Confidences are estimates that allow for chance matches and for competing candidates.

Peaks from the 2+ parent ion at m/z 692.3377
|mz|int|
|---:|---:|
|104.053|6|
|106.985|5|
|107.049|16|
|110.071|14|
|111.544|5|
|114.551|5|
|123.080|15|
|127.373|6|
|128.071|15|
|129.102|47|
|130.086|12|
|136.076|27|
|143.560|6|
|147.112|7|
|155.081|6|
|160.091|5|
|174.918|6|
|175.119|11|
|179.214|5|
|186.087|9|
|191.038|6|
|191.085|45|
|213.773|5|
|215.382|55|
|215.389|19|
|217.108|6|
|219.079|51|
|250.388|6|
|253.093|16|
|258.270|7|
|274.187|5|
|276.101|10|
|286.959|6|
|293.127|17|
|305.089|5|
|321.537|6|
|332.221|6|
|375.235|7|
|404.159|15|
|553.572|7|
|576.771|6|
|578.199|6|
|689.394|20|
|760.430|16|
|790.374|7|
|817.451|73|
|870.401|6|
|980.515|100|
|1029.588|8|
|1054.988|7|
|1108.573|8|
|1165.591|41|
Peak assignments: 104.053: immonium M, 136.076: immonium Y, 155.081: b2-CH4SO, 175.119: y1, 186.087: internal GQ, 191.085: a2, 219.079: b2, 274.187: y2, 276.101: b3, 375.235: y3, 404.159: b4, 689.394: y6, 760.430: y7, 817.451: y8, 980.515: y9, 1108.573: y10, 1165.591: y11
Top candidate: M[Oxidation]AGQYGASQVTVR (confident)
Monoisotopic mass: 1382.6612 Da
Mass error: -0.3 ppm
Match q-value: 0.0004
Protein: Large ribosomal subunit protein uL3 (rplC, P73320)
Location: 162-174
Species: Synechocystis sp.
Residues whose order the peaks leave open: M1-A2, S8-V10

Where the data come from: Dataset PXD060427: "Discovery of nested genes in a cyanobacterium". The biological source of the sample is Synechocystis sp. PCC 6803. Recorded for this sample: strain: PCC 6803 wild type; material: cells; genotype: wild type carrying rhamnose-inducible FLAG-tagged protein plasmid; medium: CD medium, high-density cultivation; time: 24 h after rhamnose induction; extract: anti-FLAG co-immunoprecipitation eluate. The sample was digested using trypsin. The mass spectrometer was Q Exactive HF. Charge deconvolution was applied to those fragments whose charge was readable.